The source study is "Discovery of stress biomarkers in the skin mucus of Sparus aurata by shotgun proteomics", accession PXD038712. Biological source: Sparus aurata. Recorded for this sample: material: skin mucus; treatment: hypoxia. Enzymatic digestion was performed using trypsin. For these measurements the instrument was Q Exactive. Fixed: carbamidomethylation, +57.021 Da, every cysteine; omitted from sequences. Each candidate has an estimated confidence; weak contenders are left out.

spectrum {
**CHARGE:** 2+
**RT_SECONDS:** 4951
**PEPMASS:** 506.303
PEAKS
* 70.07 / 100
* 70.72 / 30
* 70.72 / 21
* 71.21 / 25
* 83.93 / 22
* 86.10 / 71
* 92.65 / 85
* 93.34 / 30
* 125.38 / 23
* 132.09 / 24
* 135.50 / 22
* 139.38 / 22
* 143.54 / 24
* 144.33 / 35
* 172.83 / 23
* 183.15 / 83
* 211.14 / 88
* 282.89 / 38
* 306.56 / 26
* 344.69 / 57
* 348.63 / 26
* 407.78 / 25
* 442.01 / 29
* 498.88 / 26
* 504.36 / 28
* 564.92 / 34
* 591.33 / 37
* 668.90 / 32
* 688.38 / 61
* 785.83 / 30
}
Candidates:
1) LPIPPAFTR, probability 90%
PTMs: none
Molecular formula: C49H78N12O11
Theoretical neutral mass: 1010.5913 Da
Measured neutral mass: 1010.591 Da
Labelled peaks: 70.07 -> imm P | 211.14 -> b2 | 183.15 -> a2 | 86.10 -> imm L/I | 688.38 -> y6 | 344.69 -> y6++ | 591.33 -> y5